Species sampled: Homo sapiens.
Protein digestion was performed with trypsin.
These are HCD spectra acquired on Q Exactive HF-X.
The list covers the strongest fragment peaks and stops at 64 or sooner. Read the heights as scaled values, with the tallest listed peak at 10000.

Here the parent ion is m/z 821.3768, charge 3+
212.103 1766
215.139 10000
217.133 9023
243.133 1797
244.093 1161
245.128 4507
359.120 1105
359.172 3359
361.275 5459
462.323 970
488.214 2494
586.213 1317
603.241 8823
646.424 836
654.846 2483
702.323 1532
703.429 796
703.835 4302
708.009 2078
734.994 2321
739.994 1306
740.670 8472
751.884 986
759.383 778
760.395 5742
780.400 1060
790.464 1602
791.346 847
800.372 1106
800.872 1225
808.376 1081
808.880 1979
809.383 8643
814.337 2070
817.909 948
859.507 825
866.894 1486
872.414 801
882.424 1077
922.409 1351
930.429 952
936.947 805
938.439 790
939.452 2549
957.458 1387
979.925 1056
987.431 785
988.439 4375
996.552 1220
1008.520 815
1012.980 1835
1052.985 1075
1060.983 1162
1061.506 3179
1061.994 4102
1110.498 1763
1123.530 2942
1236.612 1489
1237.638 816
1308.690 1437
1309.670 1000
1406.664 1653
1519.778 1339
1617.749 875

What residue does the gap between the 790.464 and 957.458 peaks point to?
Measured gap 166.994 versus residue mass 166.998: a match to serine (S) with phosphorylation.

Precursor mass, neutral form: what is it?
Result 2461.109 Da; calc: (m/z − 1.00728) × 3.

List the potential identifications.
1. EIPFNEDPNPNTHS[+79.9663]SGPSTPLK[+4.0251] (90%)
2. EIPFNEDPNPNTHSS[+79.9663]GPSTPLK[+4.0251] (5%)

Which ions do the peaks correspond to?
212.103 internal PN
215.139 a2
217.133 internal PF-CO
243.133 b2
244.093 internal NE
245.128 internal PF
359.120 internal NED
359.172 internal PFN
361.275 y3
462.323 y4
488.214 internal PFNE
603.241 internal PFNED
654.846 y13-H3PO4^2
703.429 y7
703.835 y13^2
740.670 y20^3
760.395 y15-H3PO4^2
790.464 y8
800.372 y15-H2O^2
800.872 y15-NH3^2
809.383 y15^2
817.909 y16-H3PO4^2
866.894 y16^2
882.424 y17-H3PO4^2
922.409 y17-H2O^2
939.452 y9-H2O
957.458 y9
979.925 y18-NH3^2
988.439 y18^2
1012.980 y19-H3PO4^2
1061.506 y20-H3PO4^2
1110.498 y20^2
1308.690 y13-H3PO4
1406.664 y13
1519.778 y15-H3PO4
1617.749 y15